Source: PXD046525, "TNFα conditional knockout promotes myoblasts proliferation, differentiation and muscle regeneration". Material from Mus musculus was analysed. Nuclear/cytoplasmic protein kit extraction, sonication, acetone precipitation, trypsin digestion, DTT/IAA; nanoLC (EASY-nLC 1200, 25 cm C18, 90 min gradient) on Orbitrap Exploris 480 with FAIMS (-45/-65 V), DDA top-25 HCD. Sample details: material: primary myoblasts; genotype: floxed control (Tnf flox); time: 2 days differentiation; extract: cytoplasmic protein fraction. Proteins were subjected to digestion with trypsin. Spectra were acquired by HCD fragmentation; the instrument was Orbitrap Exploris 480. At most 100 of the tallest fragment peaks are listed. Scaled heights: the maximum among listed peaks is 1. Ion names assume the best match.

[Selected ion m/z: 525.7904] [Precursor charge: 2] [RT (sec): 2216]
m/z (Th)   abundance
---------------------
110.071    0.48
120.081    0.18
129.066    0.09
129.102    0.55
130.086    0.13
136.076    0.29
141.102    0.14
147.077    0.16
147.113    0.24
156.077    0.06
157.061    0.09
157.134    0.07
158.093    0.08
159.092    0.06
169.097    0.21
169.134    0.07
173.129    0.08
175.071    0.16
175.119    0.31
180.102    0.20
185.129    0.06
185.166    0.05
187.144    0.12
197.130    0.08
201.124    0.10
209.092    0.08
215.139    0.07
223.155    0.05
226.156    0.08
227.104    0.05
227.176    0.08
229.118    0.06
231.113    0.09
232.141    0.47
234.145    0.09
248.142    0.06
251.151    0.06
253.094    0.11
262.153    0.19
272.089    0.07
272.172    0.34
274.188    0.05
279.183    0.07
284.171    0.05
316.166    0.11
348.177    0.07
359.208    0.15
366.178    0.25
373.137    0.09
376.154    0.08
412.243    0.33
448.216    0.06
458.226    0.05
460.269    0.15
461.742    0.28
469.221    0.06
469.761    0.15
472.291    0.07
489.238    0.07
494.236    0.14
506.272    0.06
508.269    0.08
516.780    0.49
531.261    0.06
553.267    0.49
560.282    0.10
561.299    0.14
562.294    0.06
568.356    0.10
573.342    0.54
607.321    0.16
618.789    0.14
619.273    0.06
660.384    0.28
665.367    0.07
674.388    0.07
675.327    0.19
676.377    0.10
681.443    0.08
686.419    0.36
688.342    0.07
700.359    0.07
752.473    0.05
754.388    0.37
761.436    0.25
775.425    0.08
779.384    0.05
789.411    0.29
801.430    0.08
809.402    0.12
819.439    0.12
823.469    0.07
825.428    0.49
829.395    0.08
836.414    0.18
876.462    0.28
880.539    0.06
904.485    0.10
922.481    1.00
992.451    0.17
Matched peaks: 922.48 = y8 | 516.78 = p-H2O^2 | 825.43 = y7 | 232.14 = y2 | 754.39 = y6 | 175.12 = y1 | 876.46 = b8 | 461.74 = y8^2 | 120.08 = imm F | 607.32 = y5 | 494.24 = y4 | 819.44 = b7 | 316.17 = int(PAF) | 158.09 = y1-NH3 | 801.43 = b7-H2O | 226.16 = b2 | 279.18 = b3-H2O
Putative IDs: {"KPAFIFDGR": "very high"}
Modifications: none | Calculated monoisotopic mass: 1049.5658 Da | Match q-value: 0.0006 | Protein's organism: Mus musculus | Neutral mass: 1049.566 Da | Peptide ends: one end was not made by the enzyme